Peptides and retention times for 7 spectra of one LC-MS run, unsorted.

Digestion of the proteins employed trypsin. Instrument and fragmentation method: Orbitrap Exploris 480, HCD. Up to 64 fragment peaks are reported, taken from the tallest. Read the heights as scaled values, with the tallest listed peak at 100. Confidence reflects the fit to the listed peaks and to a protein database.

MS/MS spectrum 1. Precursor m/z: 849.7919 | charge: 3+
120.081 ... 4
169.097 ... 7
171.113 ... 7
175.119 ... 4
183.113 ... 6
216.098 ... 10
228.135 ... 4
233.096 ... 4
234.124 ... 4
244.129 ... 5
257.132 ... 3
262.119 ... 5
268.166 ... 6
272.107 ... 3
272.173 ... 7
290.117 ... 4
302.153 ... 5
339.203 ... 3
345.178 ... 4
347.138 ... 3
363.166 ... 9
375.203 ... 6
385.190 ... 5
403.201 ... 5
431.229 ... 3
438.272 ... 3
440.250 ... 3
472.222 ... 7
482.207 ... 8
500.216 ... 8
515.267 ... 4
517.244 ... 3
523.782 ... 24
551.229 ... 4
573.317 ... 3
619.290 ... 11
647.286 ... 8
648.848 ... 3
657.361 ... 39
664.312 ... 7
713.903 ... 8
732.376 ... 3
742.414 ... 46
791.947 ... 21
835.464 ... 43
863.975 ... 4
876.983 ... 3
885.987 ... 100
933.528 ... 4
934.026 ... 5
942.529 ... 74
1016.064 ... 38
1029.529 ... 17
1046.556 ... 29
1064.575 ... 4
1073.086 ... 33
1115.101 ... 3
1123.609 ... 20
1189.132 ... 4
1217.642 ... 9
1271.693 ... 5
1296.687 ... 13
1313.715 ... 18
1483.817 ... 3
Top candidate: LGMTNFLTSVGLPAVPQMVYRPR [99%]
Assignments: {"immonium F": 120.081, "int(PA)": 169.097, "b2": 171.113, "y1": 175.119, "int(TN)": 216.098, "int(MT)": 233.096, "int(NF-CO)": 234.124, "int(SVG)": 244.129, "int(NF)": 262.119, "int(GLP)": 268.166, "int(GMT-H2O)": 272.107, "y2": 272.173, "int(GMT)": 290.117, "b3": 302.153, "int(GLPA)": 339.203, "int(TSVG)": 345.178, "int(MTN)": 347.138, "int(TNF)": 363.166, "a4": 375.203, "b4-H2O": 385.190, "b4": 403.201, "b5-NH3": 500.216, "y8-NH3^2+": 515.267, "b5": 517.244, "y8^2+": 523.782, "y9^2+": 573.317, "int(PQMVY)": 619.290, "b6-NH3": 647.286, "y11-NH3^2+": 648.848, "y11^2+": 657.361, "b6": 664.312, "y12^2+": 713.903, "y13^2+": 742.414, "y14^2+": 791.947, "y15^2+": 835.464, "y16-H2O^2+": 876.983, "y16^2+": 885.987, "y17-H2O^2+": 933.528, "y17-H2O^2+ isotope": 934.026, "y17^2+": 942.529, "y18^2+": 1016.064, "y8-NH3": 1029.529, "y8": 1046.556, "y19-NH3^2+": 1064.575, "y19^2+": 1073.086, "y20-NH3^2+": 1115.101, "y20^2+": 1123.609, "y21^2+": 1189.132, "y22^2+": 1217.642, "y11-NH3": 1296.687, "y11": 1313.715, "y13": 1483.817}
Elution time: 73.9 minutes

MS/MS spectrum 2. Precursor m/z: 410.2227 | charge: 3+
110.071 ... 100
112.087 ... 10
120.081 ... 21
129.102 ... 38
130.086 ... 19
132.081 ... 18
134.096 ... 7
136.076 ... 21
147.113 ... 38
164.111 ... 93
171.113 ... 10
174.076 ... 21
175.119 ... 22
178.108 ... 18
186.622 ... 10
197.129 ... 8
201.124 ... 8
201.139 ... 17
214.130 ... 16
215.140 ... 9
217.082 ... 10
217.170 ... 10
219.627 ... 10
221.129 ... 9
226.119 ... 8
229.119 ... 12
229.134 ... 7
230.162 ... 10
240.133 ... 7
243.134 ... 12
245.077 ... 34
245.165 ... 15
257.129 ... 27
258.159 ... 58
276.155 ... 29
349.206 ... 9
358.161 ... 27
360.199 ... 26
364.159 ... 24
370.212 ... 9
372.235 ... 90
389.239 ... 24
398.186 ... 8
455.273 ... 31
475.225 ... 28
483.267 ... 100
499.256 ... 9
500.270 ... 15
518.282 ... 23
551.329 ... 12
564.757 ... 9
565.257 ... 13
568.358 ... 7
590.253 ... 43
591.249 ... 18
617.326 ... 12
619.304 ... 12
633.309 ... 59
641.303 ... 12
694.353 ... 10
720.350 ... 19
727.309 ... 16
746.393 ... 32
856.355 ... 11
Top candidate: RTPQLDELEK [99%]
Assignments: {"immonium R-NH3": 112.087, "y1-H2O": 129.102, "y1-NH3": 130.086, "y1": 147.113, "b3^2+": 178.108, "a2": 230.162, "b2": 258.159, "y2": 276.155, "int(LDE)": 358.161, "y3": 389.239, "a4": 455.273, "b4": 483.267, "y4-H2O": 500.270, "y4": 518.282, "y5": 633.309, "b6-NH3": 694.353, "y6": 746.393}
Elution time: 45.8 minutes

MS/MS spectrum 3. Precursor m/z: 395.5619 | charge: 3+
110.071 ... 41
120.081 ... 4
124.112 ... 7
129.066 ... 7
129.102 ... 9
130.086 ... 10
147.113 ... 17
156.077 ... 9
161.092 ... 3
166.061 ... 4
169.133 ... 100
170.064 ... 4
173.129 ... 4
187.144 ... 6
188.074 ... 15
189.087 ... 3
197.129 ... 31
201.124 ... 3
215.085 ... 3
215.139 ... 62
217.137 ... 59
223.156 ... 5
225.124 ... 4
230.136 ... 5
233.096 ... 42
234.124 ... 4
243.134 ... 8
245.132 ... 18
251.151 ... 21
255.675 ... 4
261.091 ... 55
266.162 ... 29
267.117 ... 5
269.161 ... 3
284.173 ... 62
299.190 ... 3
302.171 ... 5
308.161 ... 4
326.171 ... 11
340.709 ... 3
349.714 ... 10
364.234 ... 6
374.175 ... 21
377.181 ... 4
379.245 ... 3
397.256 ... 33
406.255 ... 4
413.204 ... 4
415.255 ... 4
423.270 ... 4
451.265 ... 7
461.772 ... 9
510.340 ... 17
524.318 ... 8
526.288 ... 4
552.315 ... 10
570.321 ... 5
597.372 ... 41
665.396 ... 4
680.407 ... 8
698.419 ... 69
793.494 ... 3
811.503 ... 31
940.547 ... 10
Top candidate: LMEITSLLHK [99%]
Assignments: {"immonium H": 110.071, "y1-H2O": 129.102, "y1-NH3": 130.086, "y1": 147.113, "int(TS-CO)": 161.092, "int(SL-CO)": 173.129, "int(IT-CO)": 187.144, "int(TS)": 189.087, "int(IT-H2O)": 197.129, "int(SL)": 201.124, "int(IT)": 215.139, "a2": 217.137, "int(LH-CO)": 223.156, "int(EI-H2O)": 225.124, "int(ME-CO)": 233.096, "int(EI)": 243.134, "b2": 245.132, "int(LH)": 251.151, "y4^2+": 255.675, "int(ME)": 261.091, "y2-H2O": 266.162, "y2": 284.173, "y5^2+": 299.190, "int(ITS)": 302.171, "y6-H2O^2+": 340.709, "y6^2+": 349.714, "int(LLH)": 364.234, "b3": 374.175, "y3-H2O": 379.245, "y3": 397.256, "y7^2+": 406.255, "int(ITSL)": 415.255, "int(SLLH)": 451.265, "y8-H2O^2+": 461.772, "y4": 510.340, "y5": 597.372, "y6-H2O": 680.407, "y6": 698.419, "y7-H2O": 793.494, "y7": 811.503, "y8": 940.547}
Elution time: 61.5 minutes

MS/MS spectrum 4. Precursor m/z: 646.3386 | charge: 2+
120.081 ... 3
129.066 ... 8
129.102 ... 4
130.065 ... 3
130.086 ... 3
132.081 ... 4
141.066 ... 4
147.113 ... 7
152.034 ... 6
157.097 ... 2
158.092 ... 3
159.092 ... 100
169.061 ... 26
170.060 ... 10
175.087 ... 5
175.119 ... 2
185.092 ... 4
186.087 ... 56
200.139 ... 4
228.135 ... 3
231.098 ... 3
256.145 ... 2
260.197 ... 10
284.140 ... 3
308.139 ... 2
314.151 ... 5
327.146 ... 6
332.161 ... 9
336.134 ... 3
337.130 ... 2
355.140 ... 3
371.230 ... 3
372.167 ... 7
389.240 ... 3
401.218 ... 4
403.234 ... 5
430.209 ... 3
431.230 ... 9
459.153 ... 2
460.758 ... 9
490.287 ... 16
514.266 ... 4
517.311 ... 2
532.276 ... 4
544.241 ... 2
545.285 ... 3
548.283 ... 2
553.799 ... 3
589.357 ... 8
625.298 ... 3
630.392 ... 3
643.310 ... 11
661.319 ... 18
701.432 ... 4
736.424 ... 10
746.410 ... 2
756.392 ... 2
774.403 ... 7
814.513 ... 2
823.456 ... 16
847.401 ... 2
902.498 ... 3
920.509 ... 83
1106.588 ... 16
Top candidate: GQWPSFVTEIK [99%]
Assignments: {"immonium F": 120.081, "y1-H2O": 129.102, "y1-NH3": 130.086, "y1": 147.113, "int(PS-CO)": 157.097, "a2": 158.092, "immonium W": 159.092, "b2-NH3": 169.061, "int(PS)": 185.092, "b2": 186.087, "int(TE)": 231.098, "int(WP-CO)": 256.145, "y2": 260.197, "int(WP)": 284.140, "int(PSF-H2O)": 314.151, "int(PSF)": 332.161, "b3-NH3": 355.140, "y3-H2O": 371.230, "b3": 372.167, "y3": 389.240, "int(PSFV)": 431.230, "y8^2+": 460.758, "y4": 490.287, "int(PSFVT)": 532.276, "y9-NH3^2+": 545.285, "y9^2+": 553.799, "y5": 589.357, "int(PSFVTE)": 661.319, "y6": 736.424, "y7": 823.456, "y8-H2O": 902.498, "y8": 920.509, "y9": 1106.588}
Probable second peptide in the scan: QEAM[Oxidation]LAILTGAR (2+), giving y1 175.119, y5 517.311, y6 630.392, y7 701.432, y8 814.513
Elution time: 65.1 minutes

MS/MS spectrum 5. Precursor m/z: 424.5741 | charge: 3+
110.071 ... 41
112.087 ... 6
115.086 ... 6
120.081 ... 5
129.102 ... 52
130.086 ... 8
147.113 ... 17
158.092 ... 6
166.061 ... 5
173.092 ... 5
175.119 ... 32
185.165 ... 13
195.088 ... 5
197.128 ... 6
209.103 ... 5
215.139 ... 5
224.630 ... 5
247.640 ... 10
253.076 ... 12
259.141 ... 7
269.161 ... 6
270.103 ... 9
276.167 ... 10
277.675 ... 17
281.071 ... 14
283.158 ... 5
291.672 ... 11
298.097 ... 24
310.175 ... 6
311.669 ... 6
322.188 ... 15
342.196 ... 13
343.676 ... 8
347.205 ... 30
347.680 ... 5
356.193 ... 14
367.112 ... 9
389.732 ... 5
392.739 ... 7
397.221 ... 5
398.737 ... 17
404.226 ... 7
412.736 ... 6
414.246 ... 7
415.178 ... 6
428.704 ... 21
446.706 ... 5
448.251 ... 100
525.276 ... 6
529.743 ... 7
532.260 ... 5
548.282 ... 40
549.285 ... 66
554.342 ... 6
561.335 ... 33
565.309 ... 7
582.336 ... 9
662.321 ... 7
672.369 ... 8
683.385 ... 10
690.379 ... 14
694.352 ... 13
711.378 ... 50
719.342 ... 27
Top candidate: KREPAEITATR [99%]
Assignments: {"immonium R-NH3": 112.087, "y1-NH3": 158.092, "int(TA)": 173.092, "y1": 175.119, "int(IT-H2O)": 197.128, "int(IT)": 215.139, "y4^2+": 224.630, "b4-NH3^2+": 247.640, "y2-NH3": 259.141, "y2": 276.167, "b5-NH3^2+": 283.158, "b5^2+": 291.672, "y3": 347.205, "b6-NH3^2+": 347.680, "b6^2+": 356.193, "b3-NH3": 397.221, "b7-NH3^2+": 404.226, "b7^2+": 412.736, "b3": 414.246, "y4": 448.251, "a5": 554.342, "y5": 561.335, "b5-NH3": 565.309, "b5": 582.336, "y6-H2O": 672.369, "a6": 683.385, "y6": 690.379, "b6-NH3": 694.352, "b6": 711.378}
Elution time: 32.6 minutes

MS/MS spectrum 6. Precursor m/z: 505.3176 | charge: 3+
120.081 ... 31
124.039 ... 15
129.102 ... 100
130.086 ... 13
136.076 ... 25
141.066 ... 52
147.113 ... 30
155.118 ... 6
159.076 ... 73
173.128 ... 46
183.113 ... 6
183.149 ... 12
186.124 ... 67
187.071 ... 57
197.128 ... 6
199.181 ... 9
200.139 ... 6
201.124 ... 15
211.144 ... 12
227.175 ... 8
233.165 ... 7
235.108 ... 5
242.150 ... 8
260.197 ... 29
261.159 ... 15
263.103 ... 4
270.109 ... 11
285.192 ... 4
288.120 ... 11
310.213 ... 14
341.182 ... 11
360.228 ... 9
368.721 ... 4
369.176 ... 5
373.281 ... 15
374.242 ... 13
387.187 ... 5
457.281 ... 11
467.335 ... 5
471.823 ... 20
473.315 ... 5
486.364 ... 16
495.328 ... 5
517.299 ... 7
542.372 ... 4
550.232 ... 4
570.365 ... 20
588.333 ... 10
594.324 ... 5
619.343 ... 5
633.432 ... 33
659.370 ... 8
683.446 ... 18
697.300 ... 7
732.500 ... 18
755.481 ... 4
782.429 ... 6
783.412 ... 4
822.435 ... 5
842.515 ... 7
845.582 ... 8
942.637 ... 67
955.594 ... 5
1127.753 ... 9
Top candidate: GETVGKPLVFLILK [99%]
Assignments: {"immonium F": 120.081, "y1-H2O": 129.102, "y1-NH3": 130.086, "y1": 147.113, "a2": 159.076, "int(TV-CO)": 173.128, "int(TV-H2O)": 183.113, "int(PL-CO)": 183.149, "int(GK)": 186.124, "b2": 187.071, "int(LI-CO)": 199.181, "int(TV)": 201.124, "int(PL)": 211.144, "int(LI)": 227.175, "int(FL-CO)": 233.165, "y2": 260.197, "int(FL)": 261.159, "b3-H2O": 270.109, "int(VGK)": 285.192, "b3": 288.120, "int(PLV)": 310.213, "int(LVF)": 360.228, "b4-H2O": 369.176, "y3": 373.281, "int(FLI)": 374.242, "b4": 387.187, "int(PLVF)": 457.281, "y8^2+": 471.823, "int(LVFL)": 473.315, "y4": 486.364, "int(PLVFL)": 570.365, "y5": 633.432, "int(PLVFLI)": 683.446, "y6": 732.500, "y7": 845.582, "y8": 942.637, "y10": 1127.753}
Elution time: 70.3 minutes

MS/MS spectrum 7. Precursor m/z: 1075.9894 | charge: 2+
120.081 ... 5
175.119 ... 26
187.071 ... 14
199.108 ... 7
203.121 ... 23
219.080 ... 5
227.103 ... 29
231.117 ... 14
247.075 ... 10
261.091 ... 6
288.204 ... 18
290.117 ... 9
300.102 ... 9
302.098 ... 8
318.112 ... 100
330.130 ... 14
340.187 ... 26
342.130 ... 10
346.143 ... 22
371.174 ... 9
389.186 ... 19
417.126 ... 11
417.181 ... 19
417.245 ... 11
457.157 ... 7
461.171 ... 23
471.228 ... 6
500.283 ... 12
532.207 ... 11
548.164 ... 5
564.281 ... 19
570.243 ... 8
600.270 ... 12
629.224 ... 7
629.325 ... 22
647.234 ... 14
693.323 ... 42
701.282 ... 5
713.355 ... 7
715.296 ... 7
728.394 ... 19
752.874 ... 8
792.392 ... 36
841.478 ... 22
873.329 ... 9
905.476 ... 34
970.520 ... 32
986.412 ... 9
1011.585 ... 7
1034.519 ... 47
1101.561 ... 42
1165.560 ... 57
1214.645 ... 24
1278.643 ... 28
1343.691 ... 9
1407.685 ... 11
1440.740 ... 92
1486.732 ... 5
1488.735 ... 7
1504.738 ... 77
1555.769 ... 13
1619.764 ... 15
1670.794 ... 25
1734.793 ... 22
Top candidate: ADMVDDPELMELVEM[Oxidation]EIR [99%]
Assignments: {"y1": 175.119, "b2": 187.071, "int(PE-CO)": 199.108, "int(MV-CO)": 203.121, "int(DM-CO)": 219.080, "int(PE)": 227.103, "int(MV)": 231.117, "int(DM)": 247.075, "int(ME)": 261.091, "y2": 288.204, "a3": 290.117, "b3-H2O": 300.102, "b3": 318.112, "int(VDD)": 330.130, "int(PEL)": 340.187, "int(DPE)": 342.130, "int(DMV)": 346.143, "a4": 389.186, "b4": 417.181, "y3": 417.245, "int(DDPE)": 457.157, "int(DMVD)": 461.171, "int(PELM)": 471.228, "y4-CH4SO": 500.283, "b5": 532.207, "y4": 564.281, "int(PELME)": 600.270, "b6-H2O": 629.224, "y5-CH4SO": 629.325, "b6": 647.234, "y5": 693.323, "int(PELMEL)": 713.355, "y6-CH4SO": 728.394, "y12^2+": 752.874, "y6": 792.392, "y7-CH4SO": 841.478, "b8": 873.329, "y7": 905.476, "y8-CH4SO": 970.520, "b9": 986.412, "y8": 1034.519, "y9-CH4SO": 1101.561, "y9": 1165.560, "y10-CH4SO": 1214.645, "y10": 1278.643, "y11-CH4SO": 1343.691, "y11": 1407.685, "y12-CH4SO": 1440.740, "y12-H2O": 1486.732, "y12": 1504.738, "y13-CH4SO": 1555.769, "y13": 1619.764, "y14-CH4SO": 1670.794, "y14": 1734.793}
Elution time: 75.5 minutes